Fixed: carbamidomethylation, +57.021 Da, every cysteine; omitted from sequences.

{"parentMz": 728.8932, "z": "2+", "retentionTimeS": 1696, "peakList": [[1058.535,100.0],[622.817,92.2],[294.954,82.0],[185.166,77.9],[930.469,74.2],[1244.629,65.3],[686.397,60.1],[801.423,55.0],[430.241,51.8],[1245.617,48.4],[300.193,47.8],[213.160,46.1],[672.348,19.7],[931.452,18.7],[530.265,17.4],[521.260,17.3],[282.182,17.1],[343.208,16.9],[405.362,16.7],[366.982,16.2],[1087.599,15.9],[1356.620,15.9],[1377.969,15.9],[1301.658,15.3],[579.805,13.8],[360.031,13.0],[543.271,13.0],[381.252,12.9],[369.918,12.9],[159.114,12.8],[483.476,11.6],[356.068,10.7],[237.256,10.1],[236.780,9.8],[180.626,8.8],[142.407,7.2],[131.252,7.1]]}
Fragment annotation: y3 343.208, y4 430.241, y7 686.397, y8 801.423, y9 930.469, y10 1058.535, y12 1244.629, y12++ 622.817, y13++ 672.348, b2 213.160, b3 300.193, y10-NH3++ 521.260, b3-H2O 282.182, b4-H2O 381.252, a2 185.166
Best candidate: LVSVQEDAGKSPAR
Confidence in the match: very strong, 99%
Close rivals: none
Monoisotopic mass: 1455.7682 Da
Precursor neutral mass: 1455.772 Da

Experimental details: The sample was sourced from Homo sapiens. Enzyme: trypsin. Ions fragmented via HCD.